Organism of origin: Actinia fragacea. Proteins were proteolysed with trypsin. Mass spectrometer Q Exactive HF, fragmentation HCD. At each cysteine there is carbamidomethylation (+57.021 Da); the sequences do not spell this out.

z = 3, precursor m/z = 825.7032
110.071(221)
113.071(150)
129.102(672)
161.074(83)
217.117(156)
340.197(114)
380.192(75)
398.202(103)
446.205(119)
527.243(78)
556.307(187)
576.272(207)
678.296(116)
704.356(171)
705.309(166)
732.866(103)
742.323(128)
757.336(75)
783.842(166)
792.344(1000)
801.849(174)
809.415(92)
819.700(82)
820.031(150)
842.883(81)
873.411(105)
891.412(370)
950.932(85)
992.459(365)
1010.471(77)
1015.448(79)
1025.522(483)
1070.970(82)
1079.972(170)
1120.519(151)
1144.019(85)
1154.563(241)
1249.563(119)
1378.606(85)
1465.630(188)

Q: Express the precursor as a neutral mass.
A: A neutral mass of 2474.088 Da follows from (m/z − 1.00728) × 3.

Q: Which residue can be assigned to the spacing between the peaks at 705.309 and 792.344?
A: Spacing 87.035 -> serine (S), residue mass 87.032.

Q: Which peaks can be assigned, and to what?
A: imm(H) (110.071), a2 (161.074), b4 (446.205), y5 (576.272), b12^2 (678.296), y6 (705.309), b13^2 (742.323), b14-H2O^2 (783.842), y7 (792.344), y14^2 (801.849), prec-H2O^3 (819.700), prec-NH3^3 (820.031), b8 (873.411), y8 (891.412), y17^2 (950.932), y9 (992.459), b9 (1010.471), y18^2 (1015.448), y19-H2O^2 (1070.970), y19^2 (1079.972), y10 (1120.519), y20^2 (1144.019), y11 (1249.563), y12 (1378.606), y13 (1465.630)

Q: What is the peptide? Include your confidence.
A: GMKEENALHSEEQTVSESENAR
Assignment confidence: very high, 99%

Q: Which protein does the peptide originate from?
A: Lethal(2) giant larvae protein homolog 1-like isoform X1 (LOC116296285, A0A6P8I5D4, Actinia tenebrosa), residues 1074 to 1095.

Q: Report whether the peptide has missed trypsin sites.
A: It contains 1, located after K3.

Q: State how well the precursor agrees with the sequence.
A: Calculated m/z 825.7066 implies an error of -4.1 ppm.